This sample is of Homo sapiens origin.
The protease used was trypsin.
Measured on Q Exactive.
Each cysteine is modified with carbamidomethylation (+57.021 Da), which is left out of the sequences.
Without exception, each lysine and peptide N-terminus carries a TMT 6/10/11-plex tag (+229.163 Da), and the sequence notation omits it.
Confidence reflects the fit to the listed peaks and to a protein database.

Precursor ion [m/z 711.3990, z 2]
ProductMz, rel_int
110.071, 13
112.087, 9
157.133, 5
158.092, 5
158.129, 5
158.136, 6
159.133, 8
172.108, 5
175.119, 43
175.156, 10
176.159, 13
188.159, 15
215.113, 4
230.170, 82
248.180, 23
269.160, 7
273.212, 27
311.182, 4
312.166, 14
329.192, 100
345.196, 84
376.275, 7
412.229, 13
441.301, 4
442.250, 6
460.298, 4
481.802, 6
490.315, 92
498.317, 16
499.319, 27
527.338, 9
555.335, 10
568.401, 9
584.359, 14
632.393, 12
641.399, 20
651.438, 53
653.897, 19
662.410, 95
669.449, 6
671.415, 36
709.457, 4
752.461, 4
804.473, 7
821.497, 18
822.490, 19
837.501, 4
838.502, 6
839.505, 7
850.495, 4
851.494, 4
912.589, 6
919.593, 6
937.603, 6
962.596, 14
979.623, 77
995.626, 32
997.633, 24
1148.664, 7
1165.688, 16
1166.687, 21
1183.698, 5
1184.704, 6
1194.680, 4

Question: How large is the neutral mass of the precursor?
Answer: Using (m/z − 1.00728) × 2, the mass is 1420.783 Da.

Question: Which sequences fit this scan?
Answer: DPLKT(ph)PGR (confident)

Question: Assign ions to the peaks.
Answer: 112.087 R-NH3 immonium, 158.092 y1-NH3, 175.119 y1, 215.113 y2-NH3, 230.170 cleaved tag, 311.182 y3-H2O, 312.166 y3-NH3, 329.192 y3, 345.196 b1, 412.229 y4-H3PO4, 442.250 b2, 490.315 y7-H3PO4 2+, 498.317 b5-H3PO4 2+, 527.338 a3, 555.335 b3, 568.401 int PLK, 662.410 prec-H3PO4 2+, 912.589 b4, 979.623 y7-H3PO4, 995.626 b5-H3PO4

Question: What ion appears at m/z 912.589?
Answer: m/z 912.589 is identified as b4, representing the first 4 residues (DPLK), charge 1+.